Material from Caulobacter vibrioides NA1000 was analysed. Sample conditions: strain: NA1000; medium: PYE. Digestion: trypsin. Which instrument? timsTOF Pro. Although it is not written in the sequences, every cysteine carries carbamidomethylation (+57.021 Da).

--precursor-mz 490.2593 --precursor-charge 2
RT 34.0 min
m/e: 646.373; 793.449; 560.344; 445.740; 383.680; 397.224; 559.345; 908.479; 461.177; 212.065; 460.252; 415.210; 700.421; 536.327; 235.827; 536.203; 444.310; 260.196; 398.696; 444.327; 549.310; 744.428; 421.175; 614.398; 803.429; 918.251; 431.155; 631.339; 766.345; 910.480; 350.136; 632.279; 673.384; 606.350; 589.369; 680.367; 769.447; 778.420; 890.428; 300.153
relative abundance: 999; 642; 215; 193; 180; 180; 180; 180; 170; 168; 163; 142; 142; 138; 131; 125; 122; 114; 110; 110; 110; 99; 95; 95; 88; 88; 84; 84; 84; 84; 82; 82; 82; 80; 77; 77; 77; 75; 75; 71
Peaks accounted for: 260.196 y2 | 300.153 internal DAI | 350.136 internal DFS | 397.224 y7^2 | 421.175 b4 | 444.310 y4 | 445.740 y8-H2O^2 | 536.203 b5 | 559.345 y5 | 646.373 y6 | 793.449 y7 | 908.479 y8
Proposed peptide: ADFSDAILK
Confidence: 99%
Calculated monoisotopic mass: 978.5022 Da
Explained intensity: 49%
Backbone bonds with an ion: 6 of 8
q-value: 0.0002
Source protein: Pentapeptide repeat protein (CCNA_02343, A0A0H3C8U2)
Neutral mass: 978.504 Da
Order not shown by the fragments: A6-I7, L8-K9